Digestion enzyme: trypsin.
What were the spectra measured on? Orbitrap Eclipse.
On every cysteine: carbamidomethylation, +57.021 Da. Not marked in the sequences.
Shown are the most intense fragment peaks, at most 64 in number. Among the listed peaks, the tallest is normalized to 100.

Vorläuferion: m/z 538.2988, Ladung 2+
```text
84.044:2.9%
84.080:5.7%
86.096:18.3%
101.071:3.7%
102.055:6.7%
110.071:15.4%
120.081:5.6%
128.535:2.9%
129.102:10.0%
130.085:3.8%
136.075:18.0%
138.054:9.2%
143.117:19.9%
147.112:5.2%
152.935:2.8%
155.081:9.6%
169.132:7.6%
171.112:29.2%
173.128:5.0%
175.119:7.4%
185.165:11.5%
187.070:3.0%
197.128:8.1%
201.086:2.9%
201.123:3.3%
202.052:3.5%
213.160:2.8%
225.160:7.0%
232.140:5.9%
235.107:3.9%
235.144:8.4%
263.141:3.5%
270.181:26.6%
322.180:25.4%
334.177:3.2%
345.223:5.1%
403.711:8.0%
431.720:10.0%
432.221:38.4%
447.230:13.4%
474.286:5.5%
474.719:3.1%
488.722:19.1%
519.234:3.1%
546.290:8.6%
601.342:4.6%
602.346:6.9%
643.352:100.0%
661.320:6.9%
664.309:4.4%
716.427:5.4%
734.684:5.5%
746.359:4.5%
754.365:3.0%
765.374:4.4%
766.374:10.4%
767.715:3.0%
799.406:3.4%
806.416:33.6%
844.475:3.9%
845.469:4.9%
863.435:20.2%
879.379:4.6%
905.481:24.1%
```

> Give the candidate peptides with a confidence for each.
1. AVVYPVSAGGR, probability 99%

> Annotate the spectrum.
136.075 → imm. Y
143.117 → a2
169.132 → int. PV-CO
171.112 → b2
175.119 → y1
197.128 → int. PV
232.140 → y2
235.144 → int. VY-CO
263.141 → int. VY
270.181 → b3
322.180 → y7++
403.711 → y8++
447.230 → y5
643.352 → y7
806.416 → y8
905.481 → y9

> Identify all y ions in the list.
y1, y2, y5, y7, y8 and y9.

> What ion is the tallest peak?
m/z 643.352 represents y7, namely the last 7 residues (PVSAGGR), charge 1+.